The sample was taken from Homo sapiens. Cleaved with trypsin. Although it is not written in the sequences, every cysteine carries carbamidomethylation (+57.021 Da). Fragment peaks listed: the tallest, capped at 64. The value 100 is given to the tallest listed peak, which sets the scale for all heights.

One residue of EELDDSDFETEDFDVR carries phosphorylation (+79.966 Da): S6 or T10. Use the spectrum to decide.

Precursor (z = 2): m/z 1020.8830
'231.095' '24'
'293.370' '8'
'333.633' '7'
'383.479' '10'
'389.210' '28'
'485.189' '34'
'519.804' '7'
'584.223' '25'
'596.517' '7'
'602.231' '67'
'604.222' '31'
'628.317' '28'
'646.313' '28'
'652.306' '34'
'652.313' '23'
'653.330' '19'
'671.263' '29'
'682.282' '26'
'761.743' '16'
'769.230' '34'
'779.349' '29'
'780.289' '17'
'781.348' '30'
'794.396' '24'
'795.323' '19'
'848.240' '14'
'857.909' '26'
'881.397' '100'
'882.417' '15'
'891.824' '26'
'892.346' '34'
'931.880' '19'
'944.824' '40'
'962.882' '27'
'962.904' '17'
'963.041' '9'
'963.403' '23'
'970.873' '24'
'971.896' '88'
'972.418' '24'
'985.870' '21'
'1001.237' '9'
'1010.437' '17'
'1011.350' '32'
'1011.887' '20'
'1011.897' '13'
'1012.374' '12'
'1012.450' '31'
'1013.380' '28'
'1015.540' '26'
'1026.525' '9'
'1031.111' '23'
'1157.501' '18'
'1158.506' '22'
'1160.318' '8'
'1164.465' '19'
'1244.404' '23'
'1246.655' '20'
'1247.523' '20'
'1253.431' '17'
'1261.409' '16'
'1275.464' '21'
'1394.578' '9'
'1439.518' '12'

The site is S6: EELDDS[Phospho]DFETEDFDVR. With the modification on S6 there is a fit to b6 at 769.230, y7 at 881.397 and y9 at 1157.501; with it on T10 there is not.

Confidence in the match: 99%
Explained peaks: 389.210 -> y3; 881.397 -> y7; 1010.437 -> y8; 1157.501 -> y9; 1439.518 -> y11; 891.824 -> y14²⁺; 602.231 -> b5; 769.230 -> b6; 1261.409 -> b10; 584.223 -> b5-H2O; 671.263 -> b6-H3PO4; 231.095 -> a2; 971.896 -> prec-H3PO4²⁺; 1011.887 -> prec-H2O²⁺; 1012.374 -> prec-NH3²⁺; 1158.506 -> y9 iso1